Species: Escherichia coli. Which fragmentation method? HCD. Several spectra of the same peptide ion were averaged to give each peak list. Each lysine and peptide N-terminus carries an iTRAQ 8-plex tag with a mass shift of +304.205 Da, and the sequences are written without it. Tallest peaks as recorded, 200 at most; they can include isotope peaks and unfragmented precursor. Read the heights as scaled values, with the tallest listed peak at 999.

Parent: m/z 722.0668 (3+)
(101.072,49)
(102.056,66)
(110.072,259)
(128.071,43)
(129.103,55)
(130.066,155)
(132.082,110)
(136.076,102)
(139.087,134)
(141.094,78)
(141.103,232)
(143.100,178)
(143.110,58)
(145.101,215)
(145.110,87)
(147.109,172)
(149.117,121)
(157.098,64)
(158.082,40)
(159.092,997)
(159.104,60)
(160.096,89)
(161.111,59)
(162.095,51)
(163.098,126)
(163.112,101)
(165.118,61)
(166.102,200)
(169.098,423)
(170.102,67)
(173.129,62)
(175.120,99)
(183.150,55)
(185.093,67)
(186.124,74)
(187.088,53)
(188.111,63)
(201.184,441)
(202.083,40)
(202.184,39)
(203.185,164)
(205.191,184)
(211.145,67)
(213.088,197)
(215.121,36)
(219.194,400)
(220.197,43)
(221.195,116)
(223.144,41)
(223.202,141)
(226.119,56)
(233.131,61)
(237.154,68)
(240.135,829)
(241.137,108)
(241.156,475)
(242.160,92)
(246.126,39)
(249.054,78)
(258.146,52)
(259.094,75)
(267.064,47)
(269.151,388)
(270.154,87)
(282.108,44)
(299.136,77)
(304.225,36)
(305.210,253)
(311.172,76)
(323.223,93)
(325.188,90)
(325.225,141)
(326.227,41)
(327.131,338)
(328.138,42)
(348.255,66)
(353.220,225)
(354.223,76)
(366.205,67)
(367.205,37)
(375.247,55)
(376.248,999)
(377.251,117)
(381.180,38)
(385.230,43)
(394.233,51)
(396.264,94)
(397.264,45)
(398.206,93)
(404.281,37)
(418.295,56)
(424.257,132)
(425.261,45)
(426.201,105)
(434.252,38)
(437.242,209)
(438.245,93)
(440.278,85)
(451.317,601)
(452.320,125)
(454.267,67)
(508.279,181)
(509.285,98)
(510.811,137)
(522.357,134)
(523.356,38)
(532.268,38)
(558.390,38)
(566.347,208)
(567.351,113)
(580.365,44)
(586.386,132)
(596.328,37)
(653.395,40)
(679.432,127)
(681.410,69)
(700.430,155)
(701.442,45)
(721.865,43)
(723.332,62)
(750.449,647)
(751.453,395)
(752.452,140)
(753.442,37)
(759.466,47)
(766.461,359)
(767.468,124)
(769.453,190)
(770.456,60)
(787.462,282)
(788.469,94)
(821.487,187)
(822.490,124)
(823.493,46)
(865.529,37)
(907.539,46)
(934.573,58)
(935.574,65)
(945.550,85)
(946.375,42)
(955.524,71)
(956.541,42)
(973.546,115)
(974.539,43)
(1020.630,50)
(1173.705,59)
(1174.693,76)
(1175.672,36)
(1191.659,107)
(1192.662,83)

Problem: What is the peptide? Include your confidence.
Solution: APLNSWPDNVSLDK
Probability: 99%

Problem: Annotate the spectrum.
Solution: 159.092 is immonium W | 160.096 is immonium W M+1 | 305.210 is tag ion | 325.188 is internal-PLN | 327.131 is internal-PDN | 328.138 is internal-PDN M+1 | 348.255 is a1 | 376.248 is b1 | 377.251 is b1 M+1 | 424.257 is y5-H2O²⁺ | 426.201 is internal-PDNV | 451.317 is y1 | 452.320 is y1 M+1 | 558.390 is a3 | 566.347 is y2 | 567.351 is y2 M+1 | 586.386 is b3 | 596.328 is y8²⁺ | 679.432 is y3 | 700.430 is b4 | 701.442 is b4 M+1 | 759.466 is a5 | 766.461 is y4 | 767.468 is y4 M+1 | 769.453 is b5-H2O | 770.456 is b5-H2O M+1 | 787.462 is b5 | 788.469 is b5 M+1 | 865.529 is y5 | 945.550 is a6 | 955.524 is b6-H2O | 956.541 is b6-H2O M+1 | 973.546 is b6 | 974.539 is b6 M+1 | 1191.659 is y8 | 1192.662 is y8 M+1

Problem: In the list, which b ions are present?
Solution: b1, b3, b4, b5 and b6.

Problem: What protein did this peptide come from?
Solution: Catalase-peroxidase (katG, P13029), residues 128 to 141.

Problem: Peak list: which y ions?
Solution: y1, y2, y3, y4, y5 and y8.